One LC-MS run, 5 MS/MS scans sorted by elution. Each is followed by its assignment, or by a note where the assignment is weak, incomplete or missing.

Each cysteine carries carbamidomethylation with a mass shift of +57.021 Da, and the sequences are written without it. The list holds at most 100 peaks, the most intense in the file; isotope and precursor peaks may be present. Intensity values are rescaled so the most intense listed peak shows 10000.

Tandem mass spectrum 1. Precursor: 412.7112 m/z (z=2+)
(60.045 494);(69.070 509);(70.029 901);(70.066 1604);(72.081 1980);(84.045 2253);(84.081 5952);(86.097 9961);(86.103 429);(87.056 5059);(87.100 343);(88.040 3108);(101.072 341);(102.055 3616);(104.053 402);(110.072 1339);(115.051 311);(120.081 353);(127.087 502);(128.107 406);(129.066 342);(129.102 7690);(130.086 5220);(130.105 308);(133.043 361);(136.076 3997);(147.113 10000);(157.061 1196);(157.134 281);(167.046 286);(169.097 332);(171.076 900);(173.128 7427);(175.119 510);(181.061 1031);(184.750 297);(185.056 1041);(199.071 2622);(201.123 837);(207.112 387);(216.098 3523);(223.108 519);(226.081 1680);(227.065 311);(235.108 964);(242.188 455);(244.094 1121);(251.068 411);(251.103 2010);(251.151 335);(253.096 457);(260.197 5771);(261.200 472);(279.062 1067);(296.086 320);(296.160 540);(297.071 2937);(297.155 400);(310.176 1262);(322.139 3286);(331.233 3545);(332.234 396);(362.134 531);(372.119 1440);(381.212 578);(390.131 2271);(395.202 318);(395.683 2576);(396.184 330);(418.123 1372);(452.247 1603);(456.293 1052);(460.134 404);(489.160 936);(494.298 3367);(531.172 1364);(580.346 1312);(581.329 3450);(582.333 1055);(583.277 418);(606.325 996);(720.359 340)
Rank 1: NESYALK 80%; or something unlisted 20%
Peak labels: y1 147.113; y2 260.197; y3 331.233; y4 494.298; y5 581.329; b2 244.094; y1-H2O 129.102; y1-NH3 130.086; y2-H2O 242.188; b2-H2O 226.081; b2-NH3 227.065; a1 87.056; a2 216.098; internal YA-CO 207.112; internal SY-CO 223.108; internal YA 235.108; internal SY 251.103; internal SYA 322.139; imm. S 60.045; imm. E-H2O 84.045; imm. K-NH3 84.081; imm. L/I 86.097; imm. E 102.055; imm. Y 136.076; imm. L/I 13C 87.100; y1-H2O 13C 130.105; y2 13C 261.200; y3 13C 332.234; y5 13C 582.333

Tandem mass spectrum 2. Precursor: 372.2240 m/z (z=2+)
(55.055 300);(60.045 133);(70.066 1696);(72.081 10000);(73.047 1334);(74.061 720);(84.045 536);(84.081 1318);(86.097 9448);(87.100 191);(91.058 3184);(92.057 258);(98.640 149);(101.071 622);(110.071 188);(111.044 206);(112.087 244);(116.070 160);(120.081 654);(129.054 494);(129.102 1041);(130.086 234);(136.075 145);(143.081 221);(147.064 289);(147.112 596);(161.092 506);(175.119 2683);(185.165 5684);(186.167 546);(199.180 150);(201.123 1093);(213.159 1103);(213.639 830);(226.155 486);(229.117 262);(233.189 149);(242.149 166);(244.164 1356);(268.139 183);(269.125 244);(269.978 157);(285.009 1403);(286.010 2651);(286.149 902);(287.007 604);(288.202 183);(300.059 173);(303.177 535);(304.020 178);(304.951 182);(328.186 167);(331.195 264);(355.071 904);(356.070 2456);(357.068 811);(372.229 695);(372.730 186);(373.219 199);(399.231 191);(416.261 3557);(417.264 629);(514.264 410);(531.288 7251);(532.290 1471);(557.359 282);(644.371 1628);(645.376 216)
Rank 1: IVDLGAR 15%; or LVDLGAR 15%; or something unlisted 70%
Leucine and isoleucine cannot be told apart here.
Peak labels (first sequence): y1 175.119; y3 303.177; y4 416.261; y5 531.288; b2 213.159; b3 328.186; y3-NH3 286.149; y4-NH3 399.231; y5-NH3 514.264; a2 185.165; internal DL-CO 201.123; internal DL 229.117; internal LGA 242.149; imm. V 72.081; imm. L/I 86.097; imm. R-NH3 112.087; imm. L/I 13C 87.100; a2 13C 186.167; y4 13C 417.264; y5 13C 532.290

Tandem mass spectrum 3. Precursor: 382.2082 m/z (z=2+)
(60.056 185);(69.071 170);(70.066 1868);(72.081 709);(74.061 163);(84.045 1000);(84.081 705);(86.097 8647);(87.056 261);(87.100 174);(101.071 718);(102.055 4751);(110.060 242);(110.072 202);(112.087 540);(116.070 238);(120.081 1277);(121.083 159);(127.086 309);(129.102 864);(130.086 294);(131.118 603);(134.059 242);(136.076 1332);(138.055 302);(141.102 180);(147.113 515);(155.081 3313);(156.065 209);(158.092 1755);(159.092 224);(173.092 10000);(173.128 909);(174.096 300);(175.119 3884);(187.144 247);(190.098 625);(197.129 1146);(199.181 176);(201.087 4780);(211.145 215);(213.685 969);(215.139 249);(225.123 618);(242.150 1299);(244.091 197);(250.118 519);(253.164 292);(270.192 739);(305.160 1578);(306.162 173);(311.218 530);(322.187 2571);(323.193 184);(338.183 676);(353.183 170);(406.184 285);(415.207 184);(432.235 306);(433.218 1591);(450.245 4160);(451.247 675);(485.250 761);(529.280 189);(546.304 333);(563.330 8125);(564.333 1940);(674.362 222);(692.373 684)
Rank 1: unassigned

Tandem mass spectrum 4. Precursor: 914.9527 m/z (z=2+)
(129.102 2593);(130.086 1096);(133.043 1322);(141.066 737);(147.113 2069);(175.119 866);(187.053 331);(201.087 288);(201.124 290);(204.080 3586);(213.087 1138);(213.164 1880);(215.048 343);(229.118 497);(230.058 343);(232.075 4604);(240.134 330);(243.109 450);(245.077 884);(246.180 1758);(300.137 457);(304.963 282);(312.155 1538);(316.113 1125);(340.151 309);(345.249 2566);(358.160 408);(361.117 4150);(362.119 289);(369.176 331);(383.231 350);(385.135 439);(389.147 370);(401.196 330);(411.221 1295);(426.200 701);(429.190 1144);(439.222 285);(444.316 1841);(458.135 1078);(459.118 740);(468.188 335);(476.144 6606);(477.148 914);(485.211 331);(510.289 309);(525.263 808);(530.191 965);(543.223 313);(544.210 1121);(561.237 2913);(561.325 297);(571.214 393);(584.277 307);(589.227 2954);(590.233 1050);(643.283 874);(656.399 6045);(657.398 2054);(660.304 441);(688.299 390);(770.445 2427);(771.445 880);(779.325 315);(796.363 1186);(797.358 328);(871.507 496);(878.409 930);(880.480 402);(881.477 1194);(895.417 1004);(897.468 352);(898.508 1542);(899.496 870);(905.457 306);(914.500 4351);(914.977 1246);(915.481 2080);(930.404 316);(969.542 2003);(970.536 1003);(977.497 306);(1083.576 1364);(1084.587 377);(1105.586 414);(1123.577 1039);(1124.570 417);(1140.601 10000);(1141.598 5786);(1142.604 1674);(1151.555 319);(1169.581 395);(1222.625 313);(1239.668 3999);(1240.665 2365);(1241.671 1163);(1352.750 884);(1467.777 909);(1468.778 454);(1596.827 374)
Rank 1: no peptide assigned

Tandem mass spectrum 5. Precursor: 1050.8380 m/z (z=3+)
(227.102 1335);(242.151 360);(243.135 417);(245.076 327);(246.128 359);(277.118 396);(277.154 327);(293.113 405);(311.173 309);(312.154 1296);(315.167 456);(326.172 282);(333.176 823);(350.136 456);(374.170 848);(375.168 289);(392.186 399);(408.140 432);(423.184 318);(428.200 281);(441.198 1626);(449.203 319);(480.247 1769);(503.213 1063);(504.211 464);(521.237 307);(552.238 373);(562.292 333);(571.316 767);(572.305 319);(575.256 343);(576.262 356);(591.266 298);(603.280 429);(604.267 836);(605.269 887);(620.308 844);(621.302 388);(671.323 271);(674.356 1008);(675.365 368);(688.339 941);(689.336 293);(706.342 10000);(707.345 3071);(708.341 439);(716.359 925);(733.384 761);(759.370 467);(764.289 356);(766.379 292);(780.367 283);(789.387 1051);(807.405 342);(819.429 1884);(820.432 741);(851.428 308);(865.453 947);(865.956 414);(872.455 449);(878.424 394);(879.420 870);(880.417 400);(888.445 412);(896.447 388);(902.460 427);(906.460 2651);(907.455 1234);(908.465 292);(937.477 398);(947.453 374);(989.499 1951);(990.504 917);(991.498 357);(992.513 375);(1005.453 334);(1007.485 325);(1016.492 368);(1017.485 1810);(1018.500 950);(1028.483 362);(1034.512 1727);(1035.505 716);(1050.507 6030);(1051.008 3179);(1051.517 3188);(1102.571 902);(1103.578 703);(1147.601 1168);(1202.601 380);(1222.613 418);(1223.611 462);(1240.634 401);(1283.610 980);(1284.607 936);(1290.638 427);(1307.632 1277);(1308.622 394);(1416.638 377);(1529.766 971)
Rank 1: not identified

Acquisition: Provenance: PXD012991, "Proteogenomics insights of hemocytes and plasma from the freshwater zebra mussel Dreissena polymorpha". This sample is of Dreissena polymorpha origin. Proteogenomic study of zebra mussel hemolymph combining RNA-seq-derived protein databases with shotgun proteomics to discover immune proteins in hemocytes and plasma. Four hemolymph-derived protein samples were analysed. The peptides result from digestion with trypsin. Instrument of acquisition: Q Exactive.